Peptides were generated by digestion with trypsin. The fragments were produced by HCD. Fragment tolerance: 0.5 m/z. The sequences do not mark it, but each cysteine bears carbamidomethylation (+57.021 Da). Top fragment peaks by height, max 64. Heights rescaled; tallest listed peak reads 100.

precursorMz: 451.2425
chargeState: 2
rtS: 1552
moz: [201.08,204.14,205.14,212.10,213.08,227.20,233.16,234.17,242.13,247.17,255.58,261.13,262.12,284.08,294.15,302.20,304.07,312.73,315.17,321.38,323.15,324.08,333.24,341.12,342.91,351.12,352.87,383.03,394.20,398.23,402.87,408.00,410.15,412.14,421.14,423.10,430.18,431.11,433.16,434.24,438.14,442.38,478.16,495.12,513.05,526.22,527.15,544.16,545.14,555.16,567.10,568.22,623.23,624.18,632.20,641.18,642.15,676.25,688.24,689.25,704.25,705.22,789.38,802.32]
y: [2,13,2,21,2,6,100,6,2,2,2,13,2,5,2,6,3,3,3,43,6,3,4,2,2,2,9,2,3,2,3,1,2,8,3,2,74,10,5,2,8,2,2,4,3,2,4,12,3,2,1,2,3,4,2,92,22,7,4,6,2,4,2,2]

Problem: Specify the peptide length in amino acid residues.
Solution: The peptide is 8 residues long.

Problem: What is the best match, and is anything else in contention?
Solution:
1. FIPNPEGK [99%]

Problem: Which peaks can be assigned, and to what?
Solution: {"204.14": "y2", "233.16": "a2", "261.13": "b2", "315.17": "y3-H2O", "321.38": "y6²⁺", "333.24": "y3", "412.14": "y4-H2O", "430.18": "y4", "431.11": "y4 iso1", "526.22": "y5-H2O", "527.15": "y5-NH3", "544.16": "y5", "545.14": "y5 iso1", "623.23": "y6-H2O", "641.18": "y6", "642.15": "y6 iso1"}

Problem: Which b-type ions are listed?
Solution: b2.

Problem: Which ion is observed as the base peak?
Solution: The peak at m/z 233.16 comes from a2, that is, the first 2 residues (FI), charge 1+, minus CO.

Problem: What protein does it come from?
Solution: Transcriptional regulatory protein YvrH (yvrH, P94504), residues 228 to 235.